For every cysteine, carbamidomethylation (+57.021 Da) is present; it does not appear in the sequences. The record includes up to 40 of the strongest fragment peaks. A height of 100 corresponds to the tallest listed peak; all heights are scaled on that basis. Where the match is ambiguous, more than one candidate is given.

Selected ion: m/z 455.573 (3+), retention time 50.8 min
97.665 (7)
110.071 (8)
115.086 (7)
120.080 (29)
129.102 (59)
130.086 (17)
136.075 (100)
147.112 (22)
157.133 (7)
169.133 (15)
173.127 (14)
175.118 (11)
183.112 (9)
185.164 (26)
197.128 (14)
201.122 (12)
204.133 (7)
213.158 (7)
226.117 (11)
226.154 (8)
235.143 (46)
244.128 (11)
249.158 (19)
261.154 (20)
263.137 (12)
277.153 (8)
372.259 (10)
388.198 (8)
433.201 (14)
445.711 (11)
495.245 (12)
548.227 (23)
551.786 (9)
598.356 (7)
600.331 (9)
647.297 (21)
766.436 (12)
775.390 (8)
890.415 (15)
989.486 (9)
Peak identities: y1 +K (147.112), y2 +G (204.133), y3 +G (261.154), y5 +GD (433.201), y6 +N[Deamidated] (548.227), y7 +V (647.297), y8 +K (775.390), y8²⁺ (388.198), y9 +D (890.415), y9²⁺ (445.711), y10 +V (989.486), y10²⁺ (495.245), y11²⁺ +I (551.786), b2 +VY (263.137), y1-H2O (129.102), y1-NH3 (130.086), y3-NH3 (244.128), a2 (235.143), internal IV-CO (185.164), internal IV (213.158), internal YI-CO (249.158), internal YI (277.153), Imm-Y (136.075)
Best hit: VYIVDKVN[Deamidated]GDGGK [99%]
PTMs: deamidation on N8
Formula: C60H97N15O21
Intensity explained: 72%
Precursor neutral mass: 1363.697 Da

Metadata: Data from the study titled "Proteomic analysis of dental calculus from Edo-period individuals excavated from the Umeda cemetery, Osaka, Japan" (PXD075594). Sample conditions: organism: Homo sapiens; material: dental calculus (archaeological). The digest was prepared with trypsin. These are HCD spectra acquired on Q Exactive Plus.